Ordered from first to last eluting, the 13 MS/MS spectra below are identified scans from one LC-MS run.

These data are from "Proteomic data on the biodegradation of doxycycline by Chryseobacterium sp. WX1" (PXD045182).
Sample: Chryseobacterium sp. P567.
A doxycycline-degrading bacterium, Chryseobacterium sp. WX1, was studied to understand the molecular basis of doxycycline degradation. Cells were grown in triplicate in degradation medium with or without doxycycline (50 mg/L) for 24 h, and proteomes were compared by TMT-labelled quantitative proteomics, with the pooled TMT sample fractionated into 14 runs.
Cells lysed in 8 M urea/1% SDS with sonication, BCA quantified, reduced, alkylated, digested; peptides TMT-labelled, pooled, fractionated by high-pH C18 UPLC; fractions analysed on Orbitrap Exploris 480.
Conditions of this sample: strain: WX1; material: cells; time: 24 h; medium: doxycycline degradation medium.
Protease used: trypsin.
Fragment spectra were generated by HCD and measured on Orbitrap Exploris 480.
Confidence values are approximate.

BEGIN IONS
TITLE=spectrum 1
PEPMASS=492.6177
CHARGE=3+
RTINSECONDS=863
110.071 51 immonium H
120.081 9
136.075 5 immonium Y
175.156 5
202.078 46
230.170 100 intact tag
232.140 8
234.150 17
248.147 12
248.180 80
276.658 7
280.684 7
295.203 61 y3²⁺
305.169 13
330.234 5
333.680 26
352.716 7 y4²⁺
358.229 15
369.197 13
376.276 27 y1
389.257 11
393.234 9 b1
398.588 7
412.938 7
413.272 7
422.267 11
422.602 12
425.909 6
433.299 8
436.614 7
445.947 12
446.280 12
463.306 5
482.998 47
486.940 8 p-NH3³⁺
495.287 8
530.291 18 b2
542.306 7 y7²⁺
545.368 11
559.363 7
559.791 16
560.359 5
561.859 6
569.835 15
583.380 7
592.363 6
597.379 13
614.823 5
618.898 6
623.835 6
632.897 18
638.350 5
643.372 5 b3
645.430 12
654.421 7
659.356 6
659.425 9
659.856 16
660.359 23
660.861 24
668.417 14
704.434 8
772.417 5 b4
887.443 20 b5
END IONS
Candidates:
#1 [TMT6plex]-YHLEDGRK[TMT6plex], probability 0.98

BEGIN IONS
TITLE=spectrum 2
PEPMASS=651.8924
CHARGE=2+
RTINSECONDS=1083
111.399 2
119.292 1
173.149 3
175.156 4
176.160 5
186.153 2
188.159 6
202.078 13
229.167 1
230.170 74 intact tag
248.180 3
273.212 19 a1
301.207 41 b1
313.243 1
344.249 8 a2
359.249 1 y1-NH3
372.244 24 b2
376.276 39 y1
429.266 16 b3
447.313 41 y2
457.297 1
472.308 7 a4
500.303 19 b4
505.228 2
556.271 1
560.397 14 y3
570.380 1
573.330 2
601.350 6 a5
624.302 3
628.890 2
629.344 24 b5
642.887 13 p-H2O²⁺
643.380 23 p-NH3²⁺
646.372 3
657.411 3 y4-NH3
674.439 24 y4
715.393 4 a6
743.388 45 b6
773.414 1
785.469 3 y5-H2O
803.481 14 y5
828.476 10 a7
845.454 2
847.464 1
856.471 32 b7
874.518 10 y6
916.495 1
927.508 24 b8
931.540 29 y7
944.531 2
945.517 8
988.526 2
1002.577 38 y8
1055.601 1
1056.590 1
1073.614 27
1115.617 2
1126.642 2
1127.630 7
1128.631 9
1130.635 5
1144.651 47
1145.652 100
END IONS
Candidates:
#1 [TMT6plex]-AAGAENIAK[TMT6plex], probability 0.99

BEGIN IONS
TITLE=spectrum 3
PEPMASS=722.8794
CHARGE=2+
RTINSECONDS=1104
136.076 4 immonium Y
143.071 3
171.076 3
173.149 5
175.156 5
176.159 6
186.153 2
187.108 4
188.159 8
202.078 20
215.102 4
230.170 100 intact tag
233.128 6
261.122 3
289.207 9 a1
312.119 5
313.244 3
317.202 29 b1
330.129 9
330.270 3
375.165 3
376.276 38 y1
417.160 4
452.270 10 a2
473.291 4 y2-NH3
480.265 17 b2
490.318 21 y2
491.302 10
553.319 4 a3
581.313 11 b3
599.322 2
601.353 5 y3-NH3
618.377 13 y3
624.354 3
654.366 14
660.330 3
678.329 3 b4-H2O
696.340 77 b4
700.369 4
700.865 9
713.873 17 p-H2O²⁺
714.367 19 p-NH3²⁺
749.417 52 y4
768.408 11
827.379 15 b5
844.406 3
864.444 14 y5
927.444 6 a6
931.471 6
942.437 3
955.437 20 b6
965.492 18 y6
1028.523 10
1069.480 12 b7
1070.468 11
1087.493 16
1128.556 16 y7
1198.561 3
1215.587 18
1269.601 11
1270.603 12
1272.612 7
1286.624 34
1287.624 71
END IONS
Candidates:
#1 [TMT6plex]-SYTDMQNK[TMT6plex], probability 0.99

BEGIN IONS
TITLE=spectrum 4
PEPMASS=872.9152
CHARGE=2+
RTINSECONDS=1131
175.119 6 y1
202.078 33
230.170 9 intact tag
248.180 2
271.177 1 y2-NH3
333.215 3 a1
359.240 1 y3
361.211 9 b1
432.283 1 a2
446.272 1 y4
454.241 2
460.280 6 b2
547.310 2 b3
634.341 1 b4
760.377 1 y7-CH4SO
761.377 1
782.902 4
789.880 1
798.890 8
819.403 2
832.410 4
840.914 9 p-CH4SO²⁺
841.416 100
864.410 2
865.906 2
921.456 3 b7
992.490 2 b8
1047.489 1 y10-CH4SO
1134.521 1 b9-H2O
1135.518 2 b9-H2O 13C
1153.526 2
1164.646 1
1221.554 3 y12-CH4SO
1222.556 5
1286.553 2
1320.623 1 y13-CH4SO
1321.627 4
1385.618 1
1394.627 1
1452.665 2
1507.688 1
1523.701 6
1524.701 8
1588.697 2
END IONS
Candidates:
#1 [TMT6plex]-MVSSGTEAC[Carbamidomethyl]M[Oxidation]SAIR, probability 0.90

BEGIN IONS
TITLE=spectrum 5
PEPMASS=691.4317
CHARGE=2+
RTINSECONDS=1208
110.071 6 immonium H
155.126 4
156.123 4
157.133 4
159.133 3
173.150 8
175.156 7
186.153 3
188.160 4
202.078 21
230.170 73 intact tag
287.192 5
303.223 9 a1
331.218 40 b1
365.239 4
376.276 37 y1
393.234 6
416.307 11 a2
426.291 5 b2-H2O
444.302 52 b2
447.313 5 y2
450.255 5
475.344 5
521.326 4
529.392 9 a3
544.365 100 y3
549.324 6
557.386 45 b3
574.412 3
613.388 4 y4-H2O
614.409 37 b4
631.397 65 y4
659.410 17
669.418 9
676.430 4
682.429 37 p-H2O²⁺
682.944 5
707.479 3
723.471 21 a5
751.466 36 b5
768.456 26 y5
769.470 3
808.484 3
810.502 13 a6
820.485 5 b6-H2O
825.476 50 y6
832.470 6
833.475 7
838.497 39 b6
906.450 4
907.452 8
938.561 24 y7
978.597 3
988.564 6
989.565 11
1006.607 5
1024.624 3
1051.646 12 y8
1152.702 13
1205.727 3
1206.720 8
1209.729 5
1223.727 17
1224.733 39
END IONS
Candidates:
#1 [TMT6plex]-TLLGHSPAK[TMT6plex], probability 0.99

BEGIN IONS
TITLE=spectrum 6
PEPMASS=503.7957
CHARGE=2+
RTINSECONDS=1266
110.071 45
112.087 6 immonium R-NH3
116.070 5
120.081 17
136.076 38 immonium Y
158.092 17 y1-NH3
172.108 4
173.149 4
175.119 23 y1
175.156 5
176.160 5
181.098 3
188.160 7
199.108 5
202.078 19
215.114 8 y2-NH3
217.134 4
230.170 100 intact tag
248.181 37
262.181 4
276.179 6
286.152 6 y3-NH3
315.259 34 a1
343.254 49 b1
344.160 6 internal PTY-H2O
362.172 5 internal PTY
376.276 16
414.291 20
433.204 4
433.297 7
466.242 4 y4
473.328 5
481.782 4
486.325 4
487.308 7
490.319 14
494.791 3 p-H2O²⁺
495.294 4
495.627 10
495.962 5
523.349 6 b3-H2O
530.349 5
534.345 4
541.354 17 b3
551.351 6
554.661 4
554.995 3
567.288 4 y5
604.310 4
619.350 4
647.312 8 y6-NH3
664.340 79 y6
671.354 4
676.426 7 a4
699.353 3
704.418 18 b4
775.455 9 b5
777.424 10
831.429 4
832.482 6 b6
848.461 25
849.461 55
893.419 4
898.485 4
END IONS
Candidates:
#1 [TMT6plex]-LPTYAGR, probability 0.99

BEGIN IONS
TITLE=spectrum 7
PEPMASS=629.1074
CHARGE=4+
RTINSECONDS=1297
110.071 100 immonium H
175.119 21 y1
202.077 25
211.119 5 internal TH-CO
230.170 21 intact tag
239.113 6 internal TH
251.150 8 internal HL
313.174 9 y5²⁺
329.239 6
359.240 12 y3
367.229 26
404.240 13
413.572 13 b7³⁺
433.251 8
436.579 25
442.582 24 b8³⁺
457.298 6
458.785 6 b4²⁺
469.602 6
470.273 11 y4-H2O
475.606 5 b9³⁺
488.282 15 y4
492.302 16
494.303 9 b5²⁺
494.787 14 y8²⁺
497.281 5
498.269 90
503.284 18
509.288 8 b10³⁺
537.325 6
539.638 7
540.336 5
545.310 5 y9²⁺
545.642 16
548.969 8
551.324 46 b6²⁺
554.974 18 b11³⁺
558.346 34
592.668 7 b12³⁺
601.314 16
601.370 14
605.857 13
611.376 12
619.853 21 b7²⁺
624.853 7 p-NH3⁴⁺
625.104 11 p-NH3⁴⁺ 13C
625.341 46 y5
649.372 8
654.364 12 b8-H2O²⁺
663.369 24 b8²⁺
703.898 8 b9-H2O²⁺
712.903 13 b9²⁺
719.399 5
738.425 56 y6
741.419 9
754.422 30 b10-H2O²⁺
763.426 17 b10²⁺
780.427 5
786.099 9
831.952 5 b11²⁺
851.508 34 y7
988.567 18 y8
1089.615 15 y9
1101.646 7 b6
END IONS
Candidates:
#1 [TMT6plex]-K[TMT6plex]NSQANHSVTHLLHEALR, probability 0.99

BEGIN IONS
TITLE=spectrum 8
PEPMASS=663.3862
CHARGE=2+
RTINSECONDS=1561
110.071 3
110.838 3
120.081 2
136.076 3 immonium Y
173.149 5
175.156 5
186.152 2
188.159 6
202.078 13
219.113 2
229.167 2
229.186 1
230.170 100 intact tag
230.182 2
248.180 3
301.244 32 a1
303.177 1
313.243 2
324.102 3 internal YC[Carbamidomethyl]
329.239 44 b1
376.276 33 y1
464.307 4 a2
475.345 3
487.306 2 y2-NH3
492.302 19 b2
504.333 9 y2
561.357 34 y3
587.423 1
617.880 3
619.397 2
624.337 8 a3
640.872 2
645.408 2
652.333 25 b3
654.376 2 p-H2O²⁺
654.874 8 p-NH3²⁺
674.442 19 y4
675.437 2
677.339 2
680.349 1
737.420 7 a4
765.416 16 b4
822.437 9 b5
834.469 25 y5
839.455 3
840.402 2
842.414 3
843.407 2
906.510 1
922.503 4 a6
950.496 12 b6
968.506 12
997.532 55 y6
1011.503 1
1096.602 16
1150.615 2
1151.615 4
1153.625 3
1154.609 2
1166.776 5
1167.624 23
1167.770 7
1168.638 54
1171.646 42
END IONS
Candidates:
#1 [TMT6plex]-VYC[Carbamidomethyl]LGQK[TMT6plex], probability 0.99

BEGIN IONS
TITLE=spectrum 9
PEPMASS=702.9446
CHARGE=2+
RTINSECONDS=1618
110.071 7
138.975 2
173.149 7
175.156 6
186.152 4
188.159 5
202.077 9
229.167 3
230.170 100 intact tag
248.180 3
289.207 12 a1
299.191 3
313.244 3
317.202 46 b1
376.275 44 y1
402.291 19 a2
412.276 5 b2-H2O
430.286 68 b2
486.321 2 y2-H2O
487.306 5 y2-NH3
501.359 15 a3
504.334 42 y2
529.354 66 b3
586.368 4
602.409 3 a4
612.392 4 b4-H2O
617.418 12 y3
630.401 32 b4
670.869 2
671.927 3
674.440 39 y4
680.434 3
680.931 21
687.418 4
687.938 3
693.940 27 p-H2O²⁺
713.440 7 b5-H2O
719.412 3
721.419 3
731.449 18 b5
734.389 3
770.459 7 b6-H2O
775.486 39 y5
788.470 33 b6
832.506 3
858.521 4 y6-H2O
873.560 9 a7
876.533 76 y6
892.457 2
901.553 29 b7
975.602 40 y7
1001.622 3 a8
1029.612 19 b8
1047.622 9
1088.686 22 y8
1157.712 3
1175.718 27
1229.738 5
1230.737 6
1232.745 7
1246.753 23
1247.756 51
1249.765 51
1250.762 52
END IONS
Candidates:
#1 [TMT6plex]-SLVTTGIQK[TMT6plex], probability 0.99

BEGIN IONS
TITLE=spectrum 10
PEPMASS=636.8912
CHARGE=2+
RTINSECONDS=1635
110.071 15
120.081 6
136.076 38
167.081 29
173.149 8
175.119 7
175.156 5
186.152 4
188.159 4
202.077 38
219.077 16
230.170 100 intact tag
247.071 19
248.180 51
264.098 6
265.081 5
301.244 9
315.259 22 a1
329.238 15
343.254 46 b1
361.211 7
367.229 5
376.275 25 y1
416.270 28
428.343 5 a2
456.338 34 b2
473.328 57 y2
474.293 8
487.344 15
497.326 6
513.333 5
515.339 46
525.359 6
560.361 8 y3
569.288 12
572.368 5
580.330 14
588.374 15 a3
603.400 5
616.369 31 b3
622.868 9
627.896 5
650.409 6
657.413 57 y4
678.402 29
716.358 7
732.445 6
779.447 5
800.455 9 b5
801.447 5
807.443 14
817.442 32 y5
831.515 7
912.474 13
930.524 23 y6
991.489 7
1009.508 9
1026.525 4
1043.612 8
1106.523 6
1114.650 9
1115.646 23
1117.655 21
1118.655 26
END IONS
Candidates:
#1 [TMT6plex]-LLC[Carbamidomethyl]PSPK[TMT6plex], probability 0.99

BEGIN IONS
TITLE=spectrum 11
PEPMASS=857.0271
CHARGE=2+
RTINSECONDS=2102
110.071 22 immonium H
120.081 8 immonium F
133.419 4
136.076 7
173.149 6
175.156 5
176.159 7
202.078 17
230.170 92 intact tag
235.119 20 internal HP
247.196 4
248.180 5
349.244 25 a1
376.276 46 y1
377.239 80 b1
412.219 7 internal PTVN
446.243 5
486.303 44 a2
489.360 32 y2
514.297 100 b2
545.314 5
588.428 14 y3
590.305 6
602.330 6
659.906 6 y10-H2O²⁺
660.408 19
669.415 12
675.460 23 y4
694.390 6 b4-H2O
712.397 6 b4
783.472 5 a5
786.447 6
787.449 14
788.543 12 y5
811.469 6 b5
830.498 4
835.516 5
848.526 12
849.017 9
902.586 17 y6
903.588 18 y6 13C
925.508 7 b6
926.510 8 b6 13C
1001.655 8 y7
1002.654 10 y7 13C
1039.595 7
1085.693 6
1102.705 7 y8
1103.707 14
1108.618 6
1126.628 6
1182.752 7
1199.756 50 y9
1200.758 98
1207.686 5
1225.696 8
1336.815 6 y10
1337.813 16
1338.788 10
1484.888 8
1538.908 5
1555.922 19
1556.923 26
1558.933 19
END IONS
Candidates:
#1 [TMT6plex]-FHPTVNLSVLK[TMT6plex], probability 0.99

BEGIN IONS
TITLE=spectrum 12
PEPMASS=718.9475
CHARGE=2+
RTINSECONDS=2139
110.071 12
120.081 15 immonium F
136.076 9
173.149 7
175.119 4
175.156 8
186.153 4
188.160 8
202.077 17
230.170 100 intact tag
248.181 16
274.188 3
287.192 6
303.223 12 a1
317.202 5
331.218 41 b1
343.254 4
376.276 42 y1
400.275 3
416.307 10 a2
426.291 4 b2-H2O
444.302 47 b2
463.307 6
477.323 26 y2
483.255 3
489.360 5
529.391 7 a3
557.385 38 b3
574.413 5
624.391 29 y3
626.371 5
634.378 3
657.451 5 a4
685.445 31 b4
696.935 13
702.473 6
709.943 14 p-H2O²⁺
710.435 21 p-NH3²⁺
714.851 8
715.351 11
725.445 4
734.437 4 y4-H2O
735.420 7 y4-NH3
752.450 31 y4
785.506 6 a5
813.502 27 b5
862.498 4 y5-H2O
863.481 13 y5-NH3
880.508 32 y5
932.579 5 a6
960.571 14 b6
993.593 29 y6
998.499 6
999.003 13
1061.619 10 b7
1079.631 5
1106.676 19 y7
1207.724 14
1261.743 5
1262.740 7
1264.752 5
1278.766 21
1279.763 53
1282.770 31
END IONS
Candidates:
#1 [TMT6plex]-TLLQQFTK[TMT6plex], probability 0.99

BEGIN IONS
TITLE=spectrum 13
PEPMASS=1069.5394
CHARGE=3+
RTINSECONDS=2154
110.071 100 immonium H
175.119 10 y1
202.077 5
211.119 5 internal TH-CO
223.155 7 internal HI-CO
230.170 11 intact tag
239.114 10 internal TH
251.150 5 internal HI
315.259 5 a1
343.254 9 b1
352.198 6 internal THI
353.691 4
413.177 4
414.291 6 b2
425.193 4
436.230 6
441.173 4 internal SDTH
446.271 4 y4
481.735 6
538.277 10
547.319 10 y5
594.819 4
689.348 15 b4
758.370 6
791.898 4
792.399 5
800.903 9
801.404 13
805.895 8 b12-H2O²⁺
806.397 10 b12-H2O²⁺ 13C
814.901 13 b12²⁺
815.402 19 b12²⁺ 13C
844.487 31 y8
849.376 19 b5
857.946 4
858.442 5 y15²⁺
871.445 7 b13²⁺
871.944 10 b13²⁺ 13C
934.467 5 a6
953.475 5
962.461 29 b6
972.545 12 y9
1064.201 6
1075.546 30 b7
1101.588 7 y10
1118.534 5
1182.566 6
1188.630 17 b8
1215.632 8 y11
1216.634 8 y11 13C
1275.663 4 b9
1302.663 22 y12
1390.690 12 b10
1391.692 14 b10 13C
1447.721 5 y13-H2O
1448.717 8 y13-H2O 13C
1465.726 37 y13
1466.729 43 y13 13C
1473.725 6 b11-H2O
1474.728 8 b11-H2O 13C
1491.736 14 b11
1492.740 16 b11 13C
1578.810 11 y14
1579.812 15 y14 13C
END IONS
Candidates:
#1 [TMT6plex]-LAC[Carbamidomethyl]DC[Carbamidomethyl]ILISDTHIYSNEQPTVTTGLR, probability 0.99